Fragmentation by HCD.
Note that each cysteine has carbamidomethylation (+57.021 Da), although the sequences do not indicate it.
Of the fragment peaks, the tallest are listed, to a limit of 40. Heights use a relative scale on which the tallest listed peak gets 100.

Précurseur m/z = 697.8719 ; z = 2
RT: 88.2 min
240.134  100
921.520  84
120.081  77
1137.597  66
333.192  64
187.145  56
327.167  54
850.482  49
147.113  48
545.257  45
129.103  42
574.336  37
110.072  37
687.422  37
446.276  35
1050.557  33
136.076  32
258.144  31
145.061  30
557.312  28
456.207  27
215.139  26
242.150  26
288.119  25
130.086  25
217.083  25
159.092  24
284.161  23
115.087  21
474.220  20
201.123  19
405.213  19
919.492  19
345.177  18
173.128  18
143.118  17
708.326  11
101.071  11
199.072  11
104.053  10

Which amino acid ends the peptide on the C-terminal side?
Lysine, written K.

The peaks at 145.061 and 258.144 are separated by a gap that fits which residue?
Delta = 113.083; match: leucine or isoleucine (L/I) (residue mass 113.084).

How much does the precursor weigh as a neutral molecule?
Applying (m/z − 1.00728) × 2 yields 1393.729 Da.

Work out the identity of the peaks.
mz,ion
147.113,y1 +K
333.192,y2 +W
446.276,y3 +I
574.336,y4 +Q
687.422,y5 +I
850.482,y6 +Y
921.520,y7 +A
1050.557,y8 +E
1137.597,y9 +S
145.061,b1 +[Carbamyl]-T
258.144,b2 +L
345.177,b3 +S
474.220,b4 +E
545.257,b5 +A
708.326,b6 +Y
129.103,y1-H2O
130.086,y1-NH3
557.312,y4-NH3
240.134,b2-H2O
327.167,b3-H2O
456.207,b4-H2O
173.128,internal-LS-CO
199.072,internal-SE-H2O
201.123,internal-LS
217.083,internal-SE
242.150,internal-IQ
288.119,internal-SEA
405.213,internal-YIQ
101.071,immonium Q
136.076,immonium Y
159.092,immonium W

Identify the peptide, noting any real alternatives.
[Carbamyl]-TLSEAYIQIWK
Reliability: almost certain, 99%

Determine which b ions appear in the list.
b1, b2, b3, b4, b5 and b6.

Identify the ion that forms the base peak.
For m/z 240.134, the assignment is b2-H2O: the first 2 residues (TL), charge 1+ after loss of water.